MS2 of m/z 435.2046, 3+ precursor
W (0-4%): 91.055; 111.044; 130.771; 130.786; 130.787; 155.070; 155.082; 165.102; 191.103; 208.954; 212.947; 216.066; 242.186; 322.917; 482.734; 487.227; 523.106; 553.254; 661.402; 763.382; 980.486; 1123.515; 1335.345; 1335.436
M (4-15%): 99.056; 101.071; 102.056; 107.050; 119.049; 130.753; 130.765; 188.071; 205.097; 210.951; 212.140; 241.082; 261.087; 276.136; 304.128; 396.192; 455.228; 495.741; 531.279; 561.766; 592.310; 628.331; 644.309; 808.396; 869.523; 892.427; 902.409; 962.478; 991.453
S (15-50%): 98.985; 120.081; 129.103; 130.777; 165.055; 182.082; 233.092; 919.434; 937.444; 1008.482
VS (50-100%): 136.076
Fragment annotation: 182.08 y1+ +Y, 276.14 b2+ +KM[Oxidation], 808.40 b6+, 937.44 b7+ +E, 1008.48 b8+ +A, 561.77 b9++ +N, 212.14 b2-CH4SO+, 396.19 b6-NH3++, 919.43 b7-H2O+, 991.45 b8-NH3+, 495.74 b8-H2O++, 553.25 b9-NH3++, 980.49 a8+, 101.07 immonium Q, 102.06 immonium E, 120.08 immonium F, 136.08 immonium Y
Top hit: KM[Oxidation]KEFQEANY
P(correct): 0.99
Could also be: none
Molecular formula: C57H86N14O19S
Theoretical neutral mass: 1302.5914 Da
Error: +0.4 ppm
Intensity explained: 49%
Bond coverage: 5 of 9
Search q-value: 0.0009
Protein's organism: Homo sapiens
Observed mass: 1302.592 Da

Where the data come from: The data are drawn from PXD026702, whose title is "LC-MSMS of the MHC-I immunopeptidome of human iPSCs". Source organism: Homo sapiens. No protease step here; the peptides were measured undigested. Analysis was carried out on Q Exactive HF.